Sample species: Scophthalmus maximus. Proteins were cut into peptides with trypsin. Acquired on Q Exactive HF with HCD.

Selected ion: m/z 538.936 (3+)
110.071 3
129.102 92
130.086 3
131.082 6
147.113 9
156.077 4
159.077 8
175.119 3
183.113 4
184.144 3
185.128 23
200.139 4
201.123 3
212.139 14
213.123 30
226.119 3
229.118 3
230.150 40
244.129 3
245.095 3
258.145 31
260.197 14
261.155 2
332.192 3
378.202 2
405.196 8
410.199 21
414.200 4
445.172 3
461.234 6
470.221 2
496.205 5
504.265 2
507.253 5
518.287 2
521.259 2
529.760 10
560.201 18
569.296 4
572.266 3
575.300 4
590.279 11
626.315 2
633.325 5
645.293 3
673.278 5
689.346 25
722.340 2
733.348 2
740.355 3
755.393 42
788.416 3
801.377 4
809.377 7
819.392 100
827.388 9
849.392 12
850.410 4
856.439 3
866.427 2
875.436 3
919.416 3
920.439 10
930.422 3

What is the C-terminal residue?
Lysine [K].

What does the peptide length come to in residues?
A total of 15 residues.

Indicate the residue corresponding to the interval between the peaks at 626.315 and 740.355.
The residue matching the gap of 114.040 is asparagine (N), residue mass 114.043.

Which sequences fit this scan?
1) KDPEVGNSVVEEANK | near certain

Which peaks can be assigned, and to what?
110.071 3 ?
129.102 92 y_1-H2O
130.086 3 y_1-NH3
131.082 6 y_2^2
147.113 9 y_1
156.077 4 ?
159.077 8 ?
175.119 3 ?
183.113 4 ?
184.144 3 ?
185.128 23 ?
200.139 4 ?
201.123 3 ?
212.139 14 ?
213.123 30 ?
226.119 3 b_2-H2O
229.118 3 ?
230.150 40 ?
244.129 3 b_2
245.095 3 ?
258.145 31 ?
260.197 14 ?
261.155 2 y_2
332.192 3 y_3
378.202 2 ?
405.196 8 b_8-H2O^2
410.199 21 ?
414.200 4 b_8^2
445.172 3 ?
461.234 6 y_4
470.221 2 b_4
496.205 5 ?
504.265 2 b_10-H2O^2
507.253 5 ?
518.287 2 ?
521.259 2 ?
529.760 10 ?
560.201 18 ?
569.296 4 b_5
572.266 3 y_5-H2O
575.300 4 ?
590.279 11 y_5
626.315 2 b_6
633.325 5 ?
645.293 3 ?
673.278 5 ?
689.346 25 y_6
722.340 2 b_7-H2O
733.348 2 ?
740.355 3 b_7
755.393 42 ?
788.416 3 y_7
801.377 4 ?
809.377 7 b_8-H2O
819.392 100 ?
827.388 9 b_8
849.392 12 ?
850.410 4 ?
856.439 3 ?
866.427 2 ?
875.436 3 y_8
919.416 3 ?
920.439 10 ?
930.422 3 ?

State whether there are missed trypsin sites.
After K1; 1 in total.

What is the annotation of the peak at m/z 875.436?
The peak at m/z 875.436 comes from y_8, that is, the last 8 residues (SVVEEANK), charge 1+.

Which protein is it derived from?
Amino acid transporter (F2P81_014001, A0A6A4SMZ1), residues 569 to 583 (other genes whose proteins hold it: 2).

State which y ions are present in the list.
y1, y2, y3, y4, y5, y6, y7 and y8.